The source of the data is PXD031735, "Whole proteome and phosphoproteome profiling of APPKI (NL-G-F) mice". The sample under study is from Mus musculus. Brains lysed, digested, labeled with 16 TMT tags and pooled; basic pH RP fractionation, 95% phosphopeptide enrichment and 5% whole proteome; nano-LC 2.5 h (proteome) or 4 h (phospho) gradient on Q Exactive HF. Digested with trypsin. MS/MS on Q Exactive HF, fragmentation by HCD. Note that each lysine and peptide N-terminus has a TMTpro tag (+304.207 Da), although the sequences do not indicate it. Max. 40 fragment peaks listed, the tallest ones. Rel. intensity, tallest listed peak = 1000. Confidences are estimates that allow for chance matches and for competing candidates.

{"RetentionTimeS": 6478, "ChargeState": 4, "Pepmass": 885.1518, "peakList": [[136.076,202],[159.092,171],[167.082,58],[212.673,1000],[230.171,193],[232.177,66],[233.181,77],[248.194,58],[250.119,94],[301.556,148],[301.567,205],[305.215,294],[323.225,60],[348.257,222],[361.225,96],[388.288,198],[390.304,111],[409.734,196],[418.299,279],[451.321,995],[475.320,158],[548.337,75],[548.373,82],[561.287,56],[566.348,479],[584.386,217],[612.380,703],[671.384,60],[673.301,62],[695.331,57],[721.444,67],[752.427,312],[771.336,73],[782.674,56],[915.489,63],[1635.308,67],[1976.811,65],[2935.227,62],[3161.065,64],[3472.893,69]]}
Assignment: IGHHS[Phospho]TSDDS[Phospho]SAYRSVDEVNYWDK at M+1
Confidence in the match: unlikely, 25%
Other possibilities: IGHHS[Phospho]TSDDSSAYRS[Phospho]VDEVNYWDK at M+1 (unlikely, 25%); IGHHS[Phospho]TSDDSS[Phospho]AYRSVDEVNYWDK at M+1 (unlikely, 20%); IGHHS[Phospho]TSDDSSAY[Phospho]RSVDEVNYWDK at M+1 (unlikely, 15%)
Neutral mass: 3536.578 Da (M+1 peak)
Fragment matches (top candidate): immonium Y at 136.08; immonium W at 159.09; tag ion at 305.22; a1 at 390.30; b5-H3PO4++ at 409.73; b1 at 418.30; y1 at 451.32; b2 at 475.32; y2-H2O at 548.34; b8-H3PO4++ at 561.29; y2 at 566.35; a3 at 584.39; b3 at 612.38; y3 at 752.43; y4 at 915.49